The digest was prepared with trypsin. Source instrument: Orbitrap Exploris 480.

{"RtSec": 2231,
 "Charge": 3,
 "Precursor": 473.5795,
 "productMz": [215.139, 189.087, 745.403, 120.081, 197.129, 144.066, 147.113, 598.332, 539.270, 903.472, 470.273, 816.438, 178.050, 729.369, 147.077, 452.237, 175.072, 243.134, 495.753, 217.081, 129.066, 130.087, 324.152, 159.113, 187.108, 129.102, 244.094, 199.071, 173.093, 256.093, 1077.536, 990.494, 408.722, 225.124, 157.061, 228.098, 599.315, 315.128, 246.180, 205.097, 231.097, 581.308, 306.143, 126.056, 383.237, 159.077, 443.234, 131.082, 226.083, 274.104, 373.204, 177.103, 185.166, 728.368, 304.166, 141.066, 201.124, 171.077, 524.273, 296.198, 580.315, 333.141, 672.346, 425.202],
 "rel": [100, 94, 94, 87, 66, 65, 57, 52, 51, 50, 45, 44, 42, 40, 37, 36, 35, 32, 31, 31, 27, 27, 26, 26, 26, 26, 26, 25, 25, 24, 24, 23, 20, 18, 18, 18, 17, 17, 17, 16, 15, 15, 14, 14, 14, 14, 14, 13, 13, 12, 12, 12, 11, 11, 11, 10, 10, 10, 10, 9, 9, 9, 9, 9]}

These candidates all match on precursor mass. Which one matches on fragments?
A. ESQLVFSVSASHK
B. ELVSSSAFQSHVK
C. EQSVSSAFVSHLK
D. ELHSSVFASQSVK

B (ELVSSSAFQSHVK).

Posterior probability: 0.99
Matched peaks: 147.11: y1, 246.18: y2, 383.24: y3, 470.27: y4, 598.33: y5, 745.40: y6, 373.20: y6 2+, 816.44: y7, 408.72: y7 2+, 903.47: y8, 452.24: y8 2+, 990.49: y9, 495.75: y9 2+, 1077.54: y10, 539.27: y10 2+, 243.13: b2, 129.10: y1-H2O, 130.09: y1-NH3, 580.32: y5-H2O, 581.31: y5-NH3, 728.37: y6-NH3, 443.23: y8-H2O 2+, 225.12: b2-H2O, 215.14: a2, 131.08: int. SA-CO, 141.07: int. SA-H2O, 147.08: int. SS-CO, 157.06: int. SS-H2O, 159.08: int. SA, 159.11: int. VS-CO, 175.07: int. SS, 187.11: int. VS, 306.14: int. SAF, 333.14: int. SSSA, 120.08: imm F